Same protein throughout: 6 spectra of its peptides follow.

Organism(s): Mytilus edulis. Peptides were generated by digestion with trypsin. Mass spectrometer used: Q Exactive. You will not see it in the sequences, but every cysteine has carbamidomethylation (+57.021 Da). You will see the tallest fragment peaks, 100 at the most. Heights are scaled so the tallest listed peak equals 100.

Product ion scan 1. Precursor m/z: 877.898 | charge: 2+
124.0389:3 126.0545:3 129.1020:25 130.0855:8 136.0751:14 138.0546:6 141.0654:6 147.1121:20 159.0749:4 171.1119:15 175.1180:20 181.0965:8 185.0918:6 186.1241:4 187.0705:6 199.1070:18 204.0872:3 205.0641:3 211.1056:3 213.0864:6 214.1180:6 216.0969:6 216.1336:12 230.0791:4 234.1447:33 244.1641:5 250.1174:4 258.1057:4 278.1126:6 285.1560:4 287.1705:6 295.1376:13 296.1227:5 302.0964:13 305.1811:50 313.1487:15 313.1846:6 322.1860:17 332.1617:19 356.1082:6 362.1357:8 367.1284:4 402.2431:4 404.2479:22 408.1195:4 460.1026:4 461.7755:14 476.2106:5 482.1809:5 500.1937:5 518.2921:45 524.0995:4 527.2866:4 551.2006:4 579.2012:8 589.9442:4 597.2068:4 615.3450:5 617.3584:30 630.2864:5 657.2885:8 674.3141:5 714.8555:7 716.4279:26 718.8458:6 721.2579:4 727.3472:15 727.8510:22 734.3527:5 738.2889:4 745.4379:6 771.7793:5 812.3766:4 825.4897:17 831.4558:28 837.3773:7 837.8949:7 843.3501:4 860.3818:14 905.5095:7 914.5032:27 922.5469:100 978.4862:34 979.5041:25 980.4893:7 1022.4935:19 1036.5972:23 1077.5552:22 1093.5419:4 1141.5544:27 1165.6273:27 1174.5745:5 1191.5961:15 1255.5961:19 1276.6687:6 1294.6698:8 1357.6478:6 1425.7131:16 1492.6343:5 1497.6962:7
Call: ADDPTNYM(+15.99)DVVNVASK (99%)
Peaks accounted for: 147.1121 (y1), 234.1447 (y2), 305.1811 (y3), 404.2479 (y4), 518.2921 (y5), 617.3584 (y6), 716.4279 (y7), 831.4558 (y8), 978.4862 (y9), 1141.5544 (y10), 1255.5961 (y11), 727.3472 (y13++), 187.0705 (b2), 302.0964 (b3), 500.1937 (b5), 129.1020 (y1-H2O), 130.0855 (y1-NH3), 216.1336 (y2-H2O), 287.1705 (y3-H2O), 1077.5552 (y10-CH4SO), 1191.5961 (y11-CH4SO), 718.8458 (y13-NH3++), 482.1809 (b5-H2O), 597.2068 (b6-NH3), 159.0749 (a2), 285.1560 (internal NVA), 295.1376 (internal PTN-H2O), 313.1487 (internal PTN), 313.1846 (internal VVN), 362.1357 (internal M(+15.99)DV), 476.2106 (internal PTNY), 136.0751 (immonium Y), 727.8510 (y13++ M+1)

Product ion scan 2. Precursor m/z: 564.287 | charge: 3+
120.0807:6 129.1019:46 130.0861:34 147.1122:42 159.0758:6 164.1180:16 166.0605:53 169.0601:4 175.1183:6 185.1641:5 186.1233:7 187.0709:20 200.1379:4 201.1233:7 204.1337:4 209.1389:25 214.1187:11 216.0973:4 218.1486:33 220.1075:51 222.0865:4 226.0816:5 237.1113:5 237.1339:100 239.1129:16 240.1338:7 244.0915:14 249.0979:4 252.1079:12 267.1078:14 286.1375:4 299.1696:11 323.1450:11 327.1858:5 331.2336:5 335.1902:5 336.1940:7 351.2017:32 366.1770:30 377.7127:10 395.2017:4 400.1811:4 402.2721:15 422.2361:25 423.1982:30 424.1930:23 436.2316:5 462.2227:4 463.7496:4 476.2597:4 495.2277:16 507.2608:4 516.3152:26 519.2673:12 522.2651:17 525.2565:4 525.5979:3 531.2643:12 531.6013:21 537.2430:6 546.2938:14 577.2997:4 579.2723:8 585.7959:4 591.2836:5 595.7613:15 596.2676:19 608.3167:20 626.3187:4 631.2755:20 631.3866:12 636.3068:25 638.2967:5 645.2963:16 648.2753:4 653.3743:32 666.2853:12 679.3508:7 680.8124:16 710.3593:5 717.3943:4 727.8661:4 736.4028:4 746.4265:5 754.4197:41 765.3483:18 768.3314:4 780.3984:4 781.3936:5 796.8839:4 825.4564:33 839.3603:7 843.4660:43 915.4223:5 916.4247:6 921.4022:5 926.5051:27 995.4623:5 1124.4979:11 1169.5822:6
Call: VHEGVNETATHNALAK (99%)
Peaks accounted for: 147.1122 (y1), 218.1486 (y2), 331.2336 (y3), 402.2721 (y4), 516.3152 (y5), 653.3743 (y6), 327.1858 (y6++), 754.4197 (y7), 377.7127 (y7++), 825.4564 (y8), 926.5051 (y9), 463.7496 (y9++), 1169.5822 (y11), 727.8661 (y14++), 531.2643 (y15+++), 237.1339 (b2), 366.1770 (b3), 423.1982 (b4), 522.2651 (b5), 636.3068 (b6), 765.3483 (b7), 645.2963 (b12++), 680.8124 (b13++), 129.1019 (y1-H2O), 130.0861 (y1-NH3), 200.1379 (y2-H2O), 201.1233 (y2-NH3), 736.4028 (y7-H2O), 519.2673 (y10-H2O++), 626.3187 (y12-NH3++), 579.2723 (b11-H2O++), 209.1389 (a2), 395.2017 (a4), 608.3167 (a6), 159.0758 (internal EG-CO), 169.0601 (internal EG-H2O), 186.1233 (internal VN-CO), 187.0709 (internal EG), 214.1187 (internal VN), 216.0973 (internal NE-CO), 226.0816 (internal NE-H2O), 239.1129 (internal TH), 244.0915 (internal NE), 249.0979 (internal HE-H2O), 252.1079 (internal HN), 267.1078 (internal HE), 286.1375 (internal EGV), 299.1696 (internal NAL), 323.1450 (internal HNA), 400.1811 (internal EGVN), 424.1930 (internal ATHN), 436.2316 (internal HNAL), 531.6013 (y15+++ M+1)

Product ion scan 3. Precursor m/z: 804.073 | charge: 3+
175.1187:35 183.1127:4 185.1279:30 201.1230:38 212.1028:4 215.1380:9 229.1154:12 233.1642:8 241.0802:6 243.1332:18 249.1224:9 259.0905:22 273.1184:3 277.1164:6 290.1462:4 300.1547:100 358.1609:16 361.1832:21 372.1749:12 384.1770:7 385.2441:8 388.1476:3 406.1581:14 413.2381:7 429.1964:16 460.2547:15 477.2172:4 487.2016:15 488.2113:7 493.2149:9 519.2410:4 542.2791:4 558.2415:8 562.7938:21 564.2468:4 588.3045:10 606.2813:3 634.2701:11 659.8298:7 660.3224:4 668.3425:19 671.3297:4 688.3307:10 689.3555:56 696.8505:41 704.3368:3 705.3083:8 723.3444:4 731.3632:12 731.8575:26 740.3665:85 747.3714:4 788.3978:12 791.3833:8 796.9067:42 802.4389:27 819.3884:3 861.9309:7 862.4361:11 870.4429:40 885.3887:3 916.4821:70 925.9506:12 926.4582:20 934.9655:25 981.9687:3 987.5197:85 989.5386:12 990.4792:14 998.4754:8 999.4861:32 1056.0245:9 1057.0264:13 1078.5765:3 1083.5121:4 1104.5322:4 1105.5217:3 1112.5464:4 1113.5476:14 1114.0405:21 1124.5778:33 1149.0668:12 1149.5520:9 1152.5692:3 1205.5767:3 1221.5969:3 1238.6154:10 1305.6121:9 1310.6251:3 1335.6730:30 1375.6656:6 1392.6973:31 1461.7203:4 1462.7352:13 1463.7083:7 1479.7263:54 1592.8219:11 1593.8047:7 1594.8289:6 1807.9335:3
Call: LADLEEFISGPNHANITQVADR (99%)
Peaks accounted for: 175.1187 (y1), 290.1462 (y2), 361.1832 (y3), 460.2547 (y4), 588.3045 (y5), 689.3555 (y6), 802.4389 (y7), 916.4821 (y8), 987.5197 (y9), 1124.5778 (y10), 562.7938 (y10++), 1238.6154 (y11), 1335.6730 (y12), 668.3425 (y12++), 1392.6973 (y13), 696.8505 (y13++), 1479.7263 (y14), 740.3665 (y14++), 1592.8219 (y15), 796.9067 (y15++), 870.4429 (y16++), 934.9655 (y17++), 999.4861 (y18++), 1056.0245 (y19++), 1113.5476 (y20++), 1149.0668 (y21++), 185.1279 (b2), 300.1547 (b3), 413.2381 (b4), 542.2791 (b5), 671.3297 (b6), 273.1184 (y2-NH3), 1221.5969 (y11-NH3), 659.8298 (y12-NH3++), 1375.6656 (y13-NH3), 688.3307 (y13-NH3++), 1461.7203 (y14-H2O), 731.3632 (y14-H2O++), 731.8575 (y14-NH3++), 788.3978 (y15-NH3++), 861.9309 (y16-NH3++), 925.9506 (y17-H2O++), 926.4582 (y17-NH3++), 990.4792 (y18-H2O++), 1104.5322 (y20-H2O++), 385.2441 (a4), 183.1127 (internal IS-H2O), 201.1230 (internal IS), 212.1028 (internal PN), 215.1380 (internal IT), 229.1154 (internal DL), 241.0802 (internal EE-H2O), 243.1332 (internal LE), 249.1224 (internal EF-CO), 259.0905 (internal EE), 277.1164 (internal EF), 358.1609 (internal DLE), 372.1749 (internal LEE), 388.1476 (internal EEF-H2O), 406.1581 (internal EEF), 429.1964 (internal ADLE), 487.2016 (internal DLEE), 519.2410 (internal LEEF), 862.4361 (y16-NH3++ M+1), 1114.0405 (y20++ M+1)

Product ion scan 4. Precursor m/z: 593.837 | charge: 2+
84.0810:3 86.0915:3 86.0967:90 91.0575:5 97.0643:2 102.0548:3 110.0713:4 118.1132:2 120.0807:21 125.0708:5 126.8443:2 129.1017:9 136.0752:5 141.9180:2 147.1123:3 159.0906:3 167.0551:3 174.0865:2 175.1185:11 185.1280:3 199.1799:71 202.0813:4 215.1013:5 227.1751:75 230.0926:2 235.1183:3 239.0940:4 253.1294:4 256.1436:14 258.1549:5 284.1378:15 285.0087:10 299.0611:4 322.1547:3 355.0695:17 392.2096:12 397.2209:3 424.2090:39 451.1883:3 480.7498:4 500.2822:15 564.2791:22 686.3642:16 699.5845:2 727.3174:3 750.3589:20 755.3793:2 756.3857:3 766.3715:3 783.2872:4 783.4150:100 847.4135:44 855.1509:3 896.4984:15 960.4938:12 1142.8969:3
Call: LLLPWLEM(+15.99)R (99%)
Peaks accounted for: 175.1185 (y1), 322.1547 (y2), 564.2791 (y4), 750.3589 (y5), 847.4135 (y6), 424.2090 (y6++), 960.4938 (y7), 480.7498 (y7++), 227.1751 (b2), 258.1549 (y2-CH4SO), 500.2822 (y4-CH4SO), 686.3642 (y5-CH4SO), 783.4150 (y6-CH4SO), 392.2096 (y6-CH4SO++), 896.4984 (y7-CH4SO), 199.1799 (a2), 256.1436 (internal PW-CO), 284.1378 (internal PW), 397.2209 (internal LPW), 86.0967 (immonium L/I), 102.0548 (immonium E), 159.0906 (immonium W)

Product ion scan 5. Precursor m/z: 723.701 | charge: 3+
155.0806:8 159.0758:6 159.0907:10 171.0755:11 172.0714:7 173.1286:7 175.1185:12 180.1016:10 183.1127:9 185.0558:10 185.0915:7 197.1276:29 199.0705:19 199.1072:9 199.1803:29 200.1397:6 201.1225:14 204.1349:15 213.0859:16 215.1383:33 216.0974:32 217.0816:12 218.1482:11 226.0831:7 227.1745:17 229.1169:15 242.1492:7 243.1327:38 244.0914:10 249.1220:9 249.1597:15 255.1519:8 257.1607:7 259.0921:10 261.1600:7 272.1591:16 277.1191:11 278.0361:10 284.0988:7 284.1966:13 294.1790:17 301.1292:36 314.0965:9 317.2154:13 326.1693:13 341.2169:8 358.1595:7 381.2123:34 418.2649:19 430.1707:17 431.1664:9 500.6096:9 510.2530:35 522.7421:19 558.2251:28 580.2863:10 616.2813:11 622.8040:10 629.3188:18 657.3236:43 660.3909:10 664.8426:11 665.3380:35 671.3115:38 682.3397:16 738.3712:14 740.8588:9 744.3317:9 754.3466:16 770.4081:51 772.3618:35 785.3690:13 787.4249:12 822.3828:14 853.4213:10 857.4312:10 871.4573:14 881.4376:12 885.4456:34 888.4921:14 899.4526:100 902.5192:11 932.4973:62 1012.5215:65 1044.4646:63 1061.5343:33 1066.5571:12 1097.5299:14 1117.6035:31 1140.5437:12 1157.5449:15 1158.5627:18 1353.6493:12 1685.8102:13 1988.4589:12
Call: YHEQLTTNGLIEIFESFK (99%)
Peaks accounted for: 294.1790 (y2), 381.2123 (y3), 510.2530 (y4), 657.3236 (y5), 770.4081 (y6), 899.4526 (y7), 1012.5215 (y8), 301.1292 (b2), 430.1707 (b3), 558.2251 (b4), 671.3115 (b5), 772.3618 (b6), 1044.4646 (b9), 522.7421 (b9++), 1157.5449 (b10), 881.4376 (y7-H2O), 754.3466 (b6-H2O), 1140.5437 (b10-NH3), 284.1966 (internal GLI)

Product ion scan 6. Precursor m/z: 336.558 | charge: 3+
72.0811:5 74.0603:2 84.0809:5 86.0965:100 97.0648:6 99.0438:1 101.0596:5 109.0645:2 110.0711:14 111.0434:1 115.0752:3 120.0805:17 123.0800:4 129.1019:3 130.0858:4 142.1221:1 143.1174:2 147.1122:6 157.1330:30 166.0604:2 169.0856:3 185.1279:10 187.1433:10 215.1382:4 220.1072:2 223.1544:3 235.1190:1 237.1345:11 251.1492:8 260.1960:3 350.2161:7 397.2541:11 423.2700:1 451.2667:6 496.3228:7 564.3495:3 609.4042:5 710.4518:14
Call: LAITLVHLK (99%)
Peaks accounted for: 147.1122 (y1), 74.0603 (y1++), 260.1960 (y2), 397.2541 (y3), 496.3228 (y4), 609.4042 (y5), 710.4518 (y6), 185.1279 (b2), 129.1019 (y1-H2O), 130.0858 (y1-NH3), 157.1330 (a2), 187.1433 (internal IT-CO), 215.1382 (internal IT), 223.1544 (internal HL-CO), 237.1345 (internal VH), 251.1492 (internal HL), 350.2161 (internal LVH), 451.2667 (internal TLVH), 72.0811 (immonium V), 84.0809 (immonium K-NH3), 86.0965 (immonium L/I), 110.0711 (immonium H)

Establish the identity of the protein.
Clathrin heavy chain (MEDL_5852, A0A8S3Q3R5).